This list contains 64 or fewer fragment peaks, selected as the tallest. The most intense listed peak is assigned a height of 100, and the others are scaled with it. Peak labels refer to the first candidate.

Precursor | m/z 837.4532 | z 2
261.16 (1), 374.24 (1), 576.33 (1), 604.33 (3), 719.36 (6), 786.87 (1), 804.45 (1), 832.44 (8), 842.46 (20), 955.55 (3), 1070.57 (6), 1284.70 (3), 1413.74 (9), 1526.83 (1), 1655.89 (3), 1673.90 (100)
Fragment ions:
374.24 → y3 +LNK
842.46 → y7
955.55 → y8 +I
1070.57 → y9 +D
1284.70 → y10 +K(hib)
1526.83 → y12 +LE
604.33 → b4
719.36 → b5 +D
832.44 → b6 +I
1413.74 → b11
576.33 → a4
804.45 → a6
1673.90 → precursor
Ranked matches: {"FLEK(hib)DIPEEILNK": 0.90}
Mods: hydroxyisobutyrylation on K4 | Formula: C77H124N16O25 | Calculated mass: 1672.8924 Da | Precursor error: -0.3 ppm | Explained intensity: 97% | Backbone bonds with an ion: 7 of 12 | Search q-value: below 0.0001 | Organism: Mus musculus

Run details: Sample: Mus musculus. Conditions of this sample: material: kidney. The protein sample was treated with trypsin for digestion. Acquisition was done on timsTOF Pro. Peaks come from MaxQuant's processed lists, in which most multiply charged fragments are given as 1+.